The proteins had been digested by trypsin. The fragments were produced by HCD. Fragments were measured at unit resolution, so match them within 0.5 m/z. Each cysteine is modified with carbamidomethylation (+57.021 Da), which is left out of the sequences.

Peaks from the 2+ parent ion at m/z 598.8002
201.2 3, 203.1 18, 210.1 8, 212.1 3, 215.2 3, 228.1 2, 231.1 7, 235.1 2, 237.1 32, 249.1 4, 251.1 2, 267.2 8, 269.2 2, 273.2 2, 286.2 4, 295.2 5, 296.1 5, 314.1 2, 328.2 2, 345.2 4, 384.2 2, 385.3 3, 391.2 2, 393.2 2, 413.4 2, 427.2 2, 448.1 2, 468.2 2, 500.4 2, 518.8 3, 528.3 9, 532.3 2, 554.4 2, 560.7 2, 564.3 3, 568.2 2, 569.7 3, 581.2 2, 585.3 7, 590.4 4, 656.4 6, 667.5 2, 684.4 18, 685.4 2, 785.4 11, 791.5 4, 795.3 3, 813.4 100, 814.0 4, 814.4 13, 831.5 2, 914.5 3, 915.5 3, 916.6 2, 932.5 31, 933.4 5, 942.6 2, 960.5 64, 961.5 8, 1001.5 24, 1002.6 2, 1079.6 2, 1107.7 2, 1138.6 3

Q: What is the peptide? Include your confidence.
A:
* ERIEGVEFFA (confidence 0.99)

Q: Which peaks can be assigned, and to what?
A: 813.4 (b7); 960.5 (b8); 237.1 (y2); 932.5 (a8); 684.4 (b6); 785.4 (a7); 528.3 (b4); 961.5 (b8 iso1); 585.3 (b5); 656.4 (a6); 286.2 (b2); 384.2 (y3); 269.2 (b2-NH3); 1107.7 (b9); 568.2 (b5-NH3); 1079.6 (a9); 500.4 (a4); 685.4 (b6 iso1)